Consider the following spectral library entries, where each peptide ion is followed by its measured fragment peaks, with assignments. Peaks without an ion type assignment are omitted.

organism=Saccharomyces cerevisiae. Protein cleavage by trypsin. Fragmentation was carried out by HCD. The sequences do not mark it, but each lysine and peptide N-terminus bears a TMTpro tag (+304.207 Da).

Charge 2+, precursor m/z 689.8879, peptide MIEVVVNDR
Masse 158.093, Int. 90 (y1-17)
Masse 175.119, Int. 1000 (y1)
Masse 273.119, Int. 84 (y2-17)
Masse 290.145, Int. 101 (y2)
Masse 305.214, Int. 264 (cleaved tag)
Masse 342.203, Int. 84 (int(IEV))
Masse 387.162, Int. 201 (y3-17)
Masse 408.259, Int. 100 (a1)
Masse 436.255, Int. 376 (b1)
Masse 503.257, Int. 101 (y4)
Masse 549.339, Int. 204 (b2)
Masse 602.326, Int. 116 (y5)
Masse 678.381, Int. 436 (b3)
Masse 701.393, Int. 408 (y6)
Masse 749.454, Int. 68 (a4)
Masse 777.449, Int. 535 (b4)
Masse 830.436, Int. 177 (y7)
Masse 876.518, Int. 368 (b5)
Masse 943.518, Int. 323 (y8)
Masse 975.588, Int. 106 (b6)
Confidence: confident

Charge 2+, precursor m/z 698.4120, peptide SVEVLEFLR
Masse 120.081, Int. 325 (immonium F)
Masse 158.092, Int. 117 (y1-17)
Masse 175.119, Int. 1000 (y1)
Masse 271.176, Int. 142 (y2-17)
Masse 288.203, Int. 151 (y2)
Masse 305.214, Int. 216 (cleaved tag)
Masse 392.247, Int. 297 (b1)
Masse 418.245, Int. 222 (y3-17)
Masse 435.271, Int. 654 (y3)
Masse 491.316, Int. 153 (b2)
Masse 620.357, Int. 840 (b3)
Masse 677.397, Int. 195 (y5)
Masse 689.411, Int. 162 (parent-18^2)
Masse 719.426, Int. 852 (b4)
Masse 776.466, Int. 581 (y6)
Masse 832.510, Int. 440 (b5)
Masse 905.509, Int. 170 (y7)
Masse 961.552, Int. 774 (b6)
Masse 1004.575, Int. 261 (y8)
Masse 1108.620, Int. 279 (b7)
Confidence: confident

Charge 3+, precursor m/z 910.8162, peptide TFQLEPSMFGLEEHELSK
Masse 110.071, Int. 231 (immonium H)
Masse 120.081, Int. 129 (immonium F)
Masse 239.114, Int. 84 (int(EH-28))
Masse 243.134, Int. 90 (int(LE))
Masse 267.108, Int. 117 (int(EH))
Masse 305.214, Int. 178 (cleaved tag)
Masse 378.140, Int. 83 (int(EEH-18))
Masse 396.151, Int. 70 (int(EEH))
Masse 406.262, Int. 195 (b1)
Masse 451.320, Int. 350 (y1)
Masse 459.272, Int. 105 (y5^2)
Masse 459.773, Int. 109 (y5^2+i)
Masse 538.352, Int. 614 (y2)
Masse 553.331, Int. 152 (b2)
Masse 651.436, Int. 447 (y3)
Masse 681.389, Int. 505 (b3)
Masse 746.900, Int. 70 (y10^2)
Masse 780.478, Int. 493 (y4)
Masse 794.472, Int. 275 (b4)
Masse 917.537, Int. 213 (y5)
Masse 923.515, Int. 1000 (b5)
Masse 1046.578, Int. 84 (y6)
Masse 1175.614, Int. 91 (y7)
Masse 1220.628, Int. 124 (b8-18)
Masse 1807.919, Int. 100 (y13)
Masse 1808.924, Int. 128 (y13+i)
Confidence: confident